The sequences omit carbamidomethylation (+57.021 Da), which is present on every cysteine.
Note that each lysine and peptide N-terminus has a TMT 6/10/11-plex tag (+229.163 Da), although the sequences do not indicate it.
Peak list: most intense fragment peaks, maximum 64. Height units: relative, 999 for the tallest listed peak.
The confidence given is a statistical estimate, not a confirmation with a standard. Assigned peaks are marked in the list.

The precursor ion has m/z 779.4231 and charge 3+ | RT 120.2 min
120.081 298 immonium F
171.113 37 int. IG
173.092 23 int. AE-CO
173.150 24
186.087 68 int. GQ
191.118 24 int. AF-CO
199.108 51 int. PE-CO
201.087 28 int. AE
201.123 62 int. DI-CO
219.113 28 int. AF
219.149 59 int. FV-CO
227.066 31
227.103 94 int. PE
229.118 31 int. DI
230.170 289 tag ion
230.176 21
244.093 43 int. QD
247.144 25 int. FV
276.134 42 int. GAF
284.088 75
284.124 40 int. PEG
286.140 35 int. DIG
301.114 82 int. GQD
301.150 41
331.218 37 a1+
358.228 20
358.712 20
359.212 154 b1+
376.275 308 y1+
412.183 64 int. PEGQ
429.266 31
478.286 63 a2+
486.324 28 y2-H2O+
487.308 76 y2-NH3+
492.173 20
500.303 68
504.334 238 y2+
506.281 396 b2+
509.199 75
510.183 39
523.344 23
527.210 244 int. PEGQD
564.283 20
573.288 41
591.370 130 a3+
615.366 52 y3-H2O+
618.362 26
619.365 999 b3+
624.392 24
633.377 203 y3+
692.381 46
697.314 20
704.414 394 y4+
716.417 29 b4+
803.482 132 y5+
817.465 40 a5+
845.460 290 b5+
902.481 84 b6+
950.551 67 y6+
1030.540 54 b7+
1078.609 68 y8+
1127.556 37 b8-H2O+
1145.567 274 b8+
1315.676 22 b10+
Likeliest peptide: EFLPEGQDIGAFVAEQK
P(correct): 99%
Matched intensity: 90%; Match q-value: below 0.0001; Protein: Eukaryotic translation initiation factor 4 gamma 1 (EIF4G1, Q04637); Residues: 1405-1421; Taxon: Homo sapiens

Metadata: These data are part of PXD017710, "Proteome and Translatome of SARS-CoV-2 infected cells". The sample was taken from Homo sapiens. Conditions of this sample: run type: fraction series; material: cells; fraction: 3. Protease used: trypsin. These are HCD spectra acquired on Q Exactive HF.